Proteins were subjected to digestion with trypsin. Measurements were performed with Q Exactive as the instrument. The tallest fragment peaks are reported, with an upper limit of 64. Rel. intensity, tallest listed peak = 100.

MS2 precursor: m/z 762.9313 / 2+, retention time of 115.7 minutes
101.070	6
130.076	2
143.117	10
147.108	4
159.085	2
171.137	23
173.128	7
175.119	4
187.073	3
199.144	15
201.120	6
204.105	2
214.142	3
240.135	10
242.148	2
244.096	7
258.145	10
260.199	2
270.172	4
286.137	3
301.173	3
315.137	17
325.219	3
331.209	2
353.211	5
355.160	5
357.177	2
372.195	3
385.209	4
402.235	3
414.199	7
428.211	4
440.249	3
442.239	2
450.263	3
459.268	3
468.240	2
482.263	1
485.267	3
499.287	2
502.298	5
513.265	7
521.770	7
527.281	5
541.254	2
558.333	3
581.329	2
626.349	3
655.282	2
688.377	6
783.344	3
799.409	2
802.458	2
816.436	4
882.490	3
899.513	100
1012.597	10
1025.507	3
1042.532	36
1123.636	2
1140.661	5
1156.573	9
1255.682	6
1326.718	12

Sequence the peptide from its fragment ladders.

Taking the precursor at m/z 762.9313 with its charge of 2+, we get a neutral mass of 1523.848 Da.

y series from the C-terminal end, starting value H2O + H+ (19.018):
y1 175.119: +156.101 = R
y? 331.209: +156.090 = a gap that could be R, or G + V
y? 459.268: +128.059 = Q
y? 558.333: +99.065 = V
y? 802.458: +244.125 = a gap that could be F + P, or L/I + M
y? 899.513: +97.055 = P
y? 1012.597: +113.084 = L/I
y? 1140.661: +128.064 = Q
y? 1255.682: +115.021 = D
y? 1326.718: +71.036 = A
Gap from the last y ion to MH+: 198.14 = maybe V + V

We read the b series from the N-terminus, starting from a proton (1.007):
b2 199.144: +198.137 = maybe V + V
b? 385.209: +186.065 = a gap that could be W, or A + D, or E + G
b? 513.265: +128.056 = Q
b? 626.349: +113.084 = L/I

The steps fix [gap 198.137]ADQLP[gap 244.125]VQ[gap 156.090]R, where a mass stands for residues that they leave open. Read L as L or I.

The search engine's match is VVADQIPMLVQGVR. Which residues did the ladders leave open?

VV weighs 198.137, for the gap of 198.137.
ML weighs 244.125, for the gap of 244.125.
GV weighs 156.090, for the gap of 156.090.
The whole peptide comes to 1523.849 Da, against 1523.848 measured.

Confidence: 99%
Fragment annotation:
mz,ion
899.513,y8+
199.144,b2+
1326.718,y12+
1012.597,y9+
513.265,b5+
414.199,internal VADQ
1255.682,y11+
101.070,immonium Q
1140.661,y10+
428.211,internal ADQI
385.209,b4+
175.119,y1+
187.073,internal AD
882.490,y8-NH3+
558.333,y5+
459.268,y4+
626.349,b6+
450.263,y8++
802.458,y7+
242.148,internal QI
331.209,y3+
357.177,internal DQI
1123.636,y10-NH3+
442.239,y4-NH3+
Probably co-isolated: GISLNPEQWNQLK, 2+, precursor 763.90. Ions: b3+ 258.145, y2+ 260.199, y4+ 502.298, y5+ 688.377, y6+ 816.436, b9+ 1025.507, y8+ 1042.532, y9+ 1156.573